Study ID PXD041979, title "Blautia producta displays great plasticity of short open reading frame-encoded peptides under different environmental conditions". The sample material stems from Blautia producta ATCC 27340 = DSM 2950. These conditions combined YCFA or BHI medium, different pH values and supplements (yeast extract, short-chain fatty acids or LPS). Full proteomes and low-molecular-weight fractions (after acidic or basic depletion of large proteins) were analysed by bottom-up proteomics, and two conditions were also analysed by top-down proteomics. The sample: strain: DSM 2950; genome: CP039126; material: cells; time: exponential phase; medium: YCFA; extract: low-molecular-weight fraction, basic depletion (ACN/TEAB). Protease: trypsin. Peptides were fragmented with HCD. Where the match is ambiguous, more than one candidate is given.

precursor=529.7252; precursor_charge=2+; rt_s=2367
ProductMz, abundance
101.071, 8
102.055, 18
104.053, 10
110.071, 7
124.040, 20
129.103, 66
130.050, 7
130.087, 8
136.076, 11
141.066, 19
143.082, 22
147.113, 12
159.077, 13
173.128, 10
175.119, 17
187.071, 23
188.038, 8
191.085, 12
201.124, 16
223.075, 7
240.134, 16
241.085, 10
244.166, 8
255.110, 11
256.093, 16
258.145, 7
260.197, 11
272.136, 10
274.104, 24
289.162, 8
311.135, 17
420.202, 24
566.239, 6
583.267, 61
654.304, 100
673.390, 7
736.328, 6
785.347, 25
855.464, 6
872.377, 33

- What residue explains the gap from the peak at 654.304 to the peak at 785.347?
  Here the gap is 131.043, a match for methionine (M) with its residue mass of 131.040.

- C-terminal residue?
  Arginine (R).

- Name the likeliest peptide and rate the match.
    ADSMAYMNR (very strong)

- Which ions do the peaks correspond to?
  104.05,imm(M)
136.08,imm(Y)
159.08,a(2)
175.12,y(1)
187.07,b(2)
256.09,b(3)-H2O
272.14,y(2)-NH3
274.10,b(3)
289.16,y(2)
420.20,y(3)
566.24,y(4)-NH3
583.27,y(4)
654.30,y(5)
785.35,y(6)
872.38,y(7)

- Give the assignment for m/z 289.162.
  The m/z 289.162 peak is y(2), meaning the last 2 residues (NR), charge 1+.